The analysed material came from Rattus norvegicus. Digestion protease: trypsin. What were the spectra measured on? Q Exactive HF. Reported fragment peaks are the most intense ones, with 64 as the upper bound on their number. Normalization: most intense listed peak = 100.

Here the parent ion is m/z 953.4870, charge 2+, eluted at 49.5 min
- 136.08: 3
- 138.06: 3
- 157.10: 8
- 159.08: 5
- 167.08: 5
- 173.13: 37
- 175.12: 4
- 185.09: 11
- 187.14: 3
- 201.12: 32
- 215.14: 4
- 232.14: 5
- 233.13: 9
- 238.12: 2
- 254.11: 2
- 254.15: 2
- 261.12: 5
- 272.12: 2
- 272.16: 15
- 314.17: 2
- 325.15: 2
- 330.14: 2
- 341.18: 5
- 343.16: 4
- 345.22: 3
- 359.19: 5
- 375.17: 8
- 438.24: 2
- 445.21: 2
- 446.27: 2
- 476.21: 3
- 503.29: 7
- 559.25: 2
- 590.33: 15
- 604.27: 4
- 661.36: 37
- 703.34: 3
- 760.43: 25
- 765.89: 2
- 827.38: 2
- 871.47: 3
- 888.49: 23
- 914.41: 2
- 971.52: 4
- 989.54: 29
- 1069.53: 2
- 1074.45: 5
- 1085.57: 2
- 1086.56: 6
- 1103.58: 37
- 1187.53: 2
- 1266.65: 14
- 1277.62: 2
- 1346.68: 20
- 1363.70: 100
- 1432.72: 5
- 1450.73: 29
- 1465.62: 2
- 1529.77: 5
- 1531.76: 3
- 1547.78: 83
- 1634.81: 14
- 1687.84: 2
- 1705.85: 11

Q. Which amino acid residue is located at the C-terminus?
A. Arginine, i.e. R.

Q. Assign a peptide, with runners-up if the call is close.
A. TVASPSPYNTQVASGTLGR - almost certain, 99%

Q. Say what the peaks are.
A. {"136.08": "imm Y", "157.10": "SP-CO internal", "159.08": "AS internal", "167.08": "SP-H2O internal", "173.13": "a2", "175.12": "y1", "185.09": "SP internal", "187.14": "TL-CO internal", "201.12": "b2", "215.14": "TL internal", "232.14": "y2", "233.13": "PY-CO internal", "254.11": "SPS-H2O internal", "254.15": "b3-H2O", "261.12": "PY internal", "272.12": "SPS internal", "272.16": "b3", "341.18": "b4-H2O", "343.16": "ASPS internal", "345.22": "y3", "359.19": "b4", "375.17": "PYN internal", "438.24": "b5-H2O", "445.21": "PSPY internal", "446.27": "y4", "476.21": "PYNT internal", "503.29": "y5", "559.25": "PSPYN internal", "590.33": "y6", "604.27": "PYNTQ internal", "661.36": "y7", "703.34": "PYNTQV internal", "760.43": "y8", "765.89": "y15-NH3^2+", "871.47": "y9-NH3", "888.49": "y9", "971.52": "y10-H2O", "989.54": "y10", "1085.57": "y11-H2O", "1086.56": "y11-NH3", "1103.58": "y11", "1266.65": "y12", "1346.68": "y13-NH3", "1363.70": "y13", "1432.72": "y14-H2O", "1450.73": "y14", "1529.77": "y15-H2O", "1547.78": "y15", "1634.81": "y16", "1687.84": "y17-H2O", "1705.85": "y17"}

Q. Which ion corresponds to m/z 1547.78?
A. Ion y15 is the peak at m/z 1547.78: the last 15 residues (PSPYNTQVASGTLGR), charge 1+.